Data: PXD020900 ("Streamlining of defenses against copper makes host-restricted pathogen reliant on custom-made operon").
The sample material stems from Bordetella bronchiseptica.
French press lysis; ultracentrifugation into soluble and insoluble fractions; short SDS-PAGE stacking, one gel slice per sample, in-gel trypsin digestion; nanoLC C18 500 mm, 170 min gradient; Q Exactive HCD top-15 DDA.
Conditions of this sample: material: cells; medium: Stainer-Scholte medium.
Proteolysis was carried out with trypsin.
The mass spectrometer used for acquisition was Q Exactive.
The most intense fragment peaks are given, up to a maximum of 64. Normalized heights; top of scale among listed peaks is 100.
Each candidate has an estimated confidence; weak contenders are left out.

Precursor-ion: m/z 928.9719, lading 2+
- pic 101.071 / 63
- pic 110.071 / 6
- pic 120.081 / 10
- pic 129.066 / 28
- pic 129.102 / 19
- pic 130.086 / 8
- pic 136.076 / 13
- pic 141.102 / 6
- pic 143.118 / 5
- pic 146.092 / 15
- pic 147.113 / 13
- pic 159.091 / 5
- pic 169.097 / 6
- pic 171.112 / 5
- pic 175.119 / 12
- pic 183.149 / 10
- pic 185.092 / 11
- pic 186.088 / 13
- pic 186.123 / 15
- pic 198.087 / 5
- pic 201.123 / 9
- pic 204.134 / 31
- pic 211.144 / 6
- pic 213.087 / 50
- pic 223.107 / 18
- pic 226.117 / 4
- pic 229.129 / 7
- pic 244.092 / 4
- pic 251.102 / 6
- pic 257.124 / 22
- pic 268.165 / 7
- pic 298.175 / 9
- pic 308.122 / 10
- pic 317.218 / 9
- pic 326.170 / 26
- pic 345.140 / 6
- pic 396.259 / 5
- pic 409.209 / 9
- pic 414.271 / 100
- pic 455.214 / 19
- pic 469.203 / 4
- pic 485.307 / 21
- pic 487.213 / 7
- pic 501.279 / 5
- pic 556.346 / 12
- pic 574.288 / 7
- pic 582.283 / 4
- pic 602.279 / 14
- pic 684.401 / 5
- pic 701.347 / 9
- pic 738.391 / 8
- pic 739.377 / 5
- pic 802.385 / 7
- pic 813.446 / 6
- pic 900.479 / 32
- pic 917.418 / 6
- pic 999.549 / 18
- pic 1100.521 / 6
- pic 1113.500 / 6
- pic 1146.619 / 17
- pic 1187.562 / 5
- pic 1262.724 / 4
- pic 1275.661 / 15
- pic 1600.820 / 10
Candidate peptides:
* AGQPDIEFVSEQAAPLGK (0.99)
PTMs: none | Chemical formula: C82H129N21O28 | Monoisotopic mass: 1855.9316 Da | Precursor mass error: -1.3 ppm | Explained intensity: 79% | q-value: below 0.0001 | Source protein: Receptor family ligand-binding protein (L490_1548, A0ABR4R950) | Protein's organism: Bordetella bronchiseptica | Order not shown by the fragments: A1-G2, P4-D5
Peak labels:
a2: 101.07
Imm-F: 120.08
b2: 129.07
y1-H2O: 129.10
y1-NH3: 130.09
int(AP-CO): 141.10
int(LG-CO): 143.12
y1: 147.11
int(AP): 169.10
int(LG): 171.11
int(PL-CO): 183.15
int(PD-CO): 185.09
int(GQ): 186.09
y2-H2O: 186.12
y2: 204.13
int(PL): 211.14
int(PD): 213.09
int(QP): 226.12
a3: 229.13
b3: 257.12
int(PLG): 268.17
y3: 317.22
int(PDI): 326.17
int(SEQ): 345.14
y4-H2O: 396.26
y4: 414.27
int(PDIE): 455.21
b5: 469.20
y5: 485.31
y6: 556.35
b6: 582.28
int(PDIEF): 602.28
y7: 684.40
int(PDIEFV): 701.35
y8: 813.45
y9: 900.48
y10: 999.55
y11: 1146.62
y12: 1275.66
y15: 1600.82